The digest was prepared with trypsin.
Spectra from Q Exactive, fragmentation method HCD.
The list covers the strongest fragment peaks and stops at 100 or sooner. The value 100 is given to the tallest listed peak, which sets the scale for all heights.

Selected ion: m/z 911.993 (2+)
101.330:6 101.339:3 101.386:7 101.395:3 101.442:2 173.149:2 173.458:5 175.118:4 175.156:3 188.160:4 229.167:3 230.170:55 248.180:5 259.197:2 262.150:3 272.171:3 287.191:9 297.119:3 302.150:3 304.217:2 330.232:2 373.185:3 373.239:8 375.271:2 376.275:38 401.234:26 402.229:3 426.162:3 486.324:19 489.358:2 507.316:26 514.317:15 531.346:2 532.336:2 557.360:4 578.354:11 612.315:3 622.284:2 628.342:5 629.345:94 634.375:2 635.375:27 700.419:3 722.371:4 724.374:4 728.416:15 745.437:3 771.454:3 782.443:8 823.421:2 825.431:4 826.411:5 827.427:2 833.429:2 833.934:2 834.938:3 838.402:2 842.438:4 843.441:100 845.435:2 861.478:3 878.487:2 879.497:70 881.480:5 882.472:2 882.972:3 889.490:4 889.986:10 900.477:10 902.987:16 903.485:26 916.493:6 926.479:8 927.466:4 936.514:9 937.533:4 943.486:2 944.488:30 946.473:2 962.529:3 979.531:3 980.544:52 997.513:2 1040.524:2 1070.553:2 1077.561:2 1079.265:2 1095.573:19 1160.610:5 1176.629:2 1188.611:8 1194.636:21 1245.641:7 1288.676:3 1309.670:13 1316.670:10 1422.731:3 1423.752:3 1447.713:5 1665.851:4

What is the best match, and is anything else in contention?
[TMT6plex]-GNIDVDTPFGAMK[TMT6plex]
Match probability: 0.99
Competing matches: none close

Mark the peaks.
* 230.17 = intact tag
* 259.20 = a(1)
* 287.19 = b(1)
* 302.15 = int(PFG)
* 373.19 = int(PFGA)
* 373.24 = a(2)
* 376.28 = y(1)
* 401.23 = b(2)
* 486.32 = a(3)
* 507.32 = y(2)
* 514.32 = b(3)
* 578.35 = y(3)
* 612.32 = b(4)-NH3
* 629.35 = b(4)
* 635.38 = y(4)
* 700.42 = a(5)
* 728.42 = b(5)
* 782.44 = y(5)
* 825.43 = b(6)-H2O
* 826.41 = b(6)-NH3
* 843.44 = b(6)
* 879.50 = y(6)
* 902.99 = parent-H2O 2+
* 903.49 = parent-NH3 2+
* 916.49 = a(7)
* 926.48 = b(7)-H2O
* 927.47 = b(7)-NH3
* 944.49 = b(7)
* 962.53 = y(7)-H2O
* 980.54 = y(7)
* 1077.56 = y(8)-H2O
* 1095.57 = y(8)
* 1160.61 = a(9)
* 1176.63 = y(9)-H2O
* 1188.61 = b(9)
* 1194.64 = y(9)
* 1245.64 = b(10)
* 1288.68 = a(11)
* 1309.67 = y(10)
* 1316.67 = b(11)
* 1447.71 = b(12)

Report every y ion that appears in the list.
y1, y2, y3, y4, y5, y6, y7, y8, y9 and y10.

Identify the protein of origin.
(thale cress) hypothetical protein (AT9943_LOCUS9383, A0A7G2EKA0), residues 290 to 302 (other genes whose proteins hold it: 2).

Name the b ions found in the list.
b1, b2, b3, b4, b5, b6, b7, b9, b10, b11 and b12.

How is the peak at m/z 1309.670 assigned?
The peak at m/z 1309.670 is the ion y(10), which here means the last 10 residues (DVDTPFGAMK), charge 1+.